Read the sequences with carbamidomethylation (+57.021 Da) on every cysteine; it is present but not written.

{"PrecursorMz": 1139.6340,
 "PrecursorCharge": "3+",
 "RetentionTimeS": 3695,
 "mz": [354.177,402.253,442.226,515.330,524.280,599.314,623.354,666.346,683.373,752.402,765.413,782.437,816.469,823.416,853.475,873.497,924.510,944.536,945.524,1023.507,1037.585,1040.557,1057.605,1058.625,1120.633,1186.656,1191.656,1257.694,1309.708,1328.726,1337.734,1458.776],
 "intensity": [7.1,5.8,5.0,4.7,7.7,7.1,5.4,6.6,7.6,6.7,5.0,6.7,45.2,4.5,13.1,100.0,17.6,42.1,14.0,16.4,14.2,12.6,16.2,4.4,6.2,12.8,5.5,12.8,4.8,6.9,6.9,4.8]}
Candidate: QLAEQIVAALTAQPGAQGLVEAAEIAGPGFINLR, probable, 90%
Chemical formula: C152H250N42O47; Mass error: +9.9 ppm; Intensity explained: 86%; Bonds covered: 16 of 33; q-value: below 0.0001; Precursor neutral mass: 3415.880 Da; Order not fixed by the main ion series: Q1-E4, Q5-I6, T11-Q13, P14-E21, P28-F30, N32-R34
Peak labels:
mz,ion
354.18,AQPG internal
402.25,y3
442.23,b4
515.33,y4
524.28,PGAQGL internal
666.35,b6-NH3
683.37,b6
765.41,b7-NH3
782.44,b7
816.47,y7
853.48,b8
873.50,y8
924.51,b9
944.54,y9
1037.59,b10
1040.56,y21(2+)
1057.61,y10
1120.63,b11-H2O
1186.66,y11
1191.66,b12-H2O
1257.69,y12
1309.71,y27-NH3(2+)
1328.73,y13
1337.73,b13

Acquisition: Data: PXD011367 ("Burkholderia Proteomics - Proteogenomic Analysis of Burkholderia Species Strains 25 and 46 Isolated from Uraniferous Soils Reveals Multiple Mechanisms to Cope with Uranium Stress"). Organism(s): Burkholderia sp. H5.7(2011). Sample details: strain: SRS-46; genome: SAMN08567954; material: cells; treatment: untreated (no uranium); dose: 0 µM uranium; time: 1 day; medium: 4 M medium with 0.04% yeast extract. For digestion, trypsin was used. Tandem mass spectra were obtained on Q Exactive.